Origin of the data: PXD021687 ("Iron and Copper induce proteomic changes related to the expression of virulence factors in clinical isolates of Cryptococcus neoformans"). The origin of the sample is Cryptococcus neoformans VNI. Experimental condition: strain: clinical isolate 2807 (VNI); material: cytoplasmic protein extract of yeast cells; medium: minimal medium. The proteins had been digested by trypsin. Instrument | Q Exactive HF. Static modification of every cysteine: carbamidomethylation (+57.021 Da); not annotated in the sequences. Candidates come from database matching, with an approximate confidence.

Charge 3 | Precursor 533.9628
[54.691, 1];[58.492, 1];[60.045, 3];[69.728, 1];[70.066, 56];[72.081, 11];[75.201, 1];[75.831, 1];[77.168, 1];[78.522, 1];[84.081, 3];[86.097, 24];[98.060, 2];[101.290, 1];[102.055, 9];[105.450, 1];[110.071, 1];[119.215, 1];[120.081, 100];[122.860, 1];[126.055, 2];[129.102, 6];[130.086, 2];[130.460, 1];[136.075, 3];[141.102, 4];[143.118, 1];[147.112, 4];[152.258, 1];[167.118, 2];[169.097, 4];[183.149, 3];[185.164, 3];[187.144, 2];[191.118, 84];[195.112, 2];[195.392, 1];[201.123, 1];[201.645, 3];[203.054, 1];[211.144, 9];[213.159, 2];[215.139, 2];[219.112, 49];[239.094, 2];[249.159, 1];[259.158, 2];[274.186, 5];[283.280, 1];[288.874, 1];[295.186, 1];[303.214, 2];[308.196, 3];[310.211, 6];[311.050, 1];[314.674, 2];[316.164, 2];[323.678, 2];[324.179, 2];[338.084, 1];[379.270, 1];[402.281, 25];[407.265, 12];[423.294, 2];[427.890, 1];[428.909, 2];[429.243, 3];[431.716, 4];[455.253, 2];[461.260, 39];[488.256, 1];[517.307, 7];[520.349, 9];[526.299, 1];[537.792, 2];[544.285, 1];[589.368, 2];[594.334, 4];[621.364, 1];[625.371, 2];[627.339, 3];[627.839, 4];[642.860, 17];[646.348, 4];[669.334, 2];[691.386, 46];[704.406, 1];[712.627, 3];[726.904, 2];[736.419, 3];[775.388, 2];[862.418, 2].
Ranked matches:
  FAPPLVISEEDVRK	near certain, 99%
PTMs: none | Precursor error: -0.1 ppm | Explained intensity: 89% | Cleavages seen: 13 of 13 | Taxon: Cryptococcus neoformans | Observed mass: 1598.867 Da | Residues the ladder does not order: none
Assignments: 120.081 F immonium | 191.118 a2 | 70.066 P immonium | 219.112 b2 | 691.386 y12^2 | 461.260 y12^3 | 402.281 y3 | 86.097 L/I immonium | 642.860 y11^2 | 407.265 int(PPLV) | 72.081 V immonium | 102.055 E immonium | 520.349 int(PPLVI) | 211.144 int(PL) | 517.307 y4 | 310.211 int(PLV) | 129.102 y1-H2O | 147.112 y1 | 646.348 y5 | 141.102 int(AP-CO) | 594.334 y10^2 | 169.097 int(AP) | 431.716 y7^2 | 60.045 S immonium | 183.149 int(PL-CO) | 201.645 y3^2 | 84.081 K-NH3 immonium | 308.196 int(PPL) | 185.164 int(LV-CO) | 429.243 y11^3+i | 423.294 int(PLVI) | 195.112 int(PP) | 428.909 y11^3 | 625.371 b6 | 537.792 y9^2 | 130.086 y1-NH3 | 314.674 y5-H2O^2 | 323.678 y5^2 | 213.159 int(LV) | 259.158 y4^2 | 862.418 y7 | 316.164 b3 | 775.388 y6 | 726.904 y13^2 | 167.118 int(PP-CO) | 303.214 y2 | 488.256 y8^2 | 526.299 b5 | 201.123 int(IS)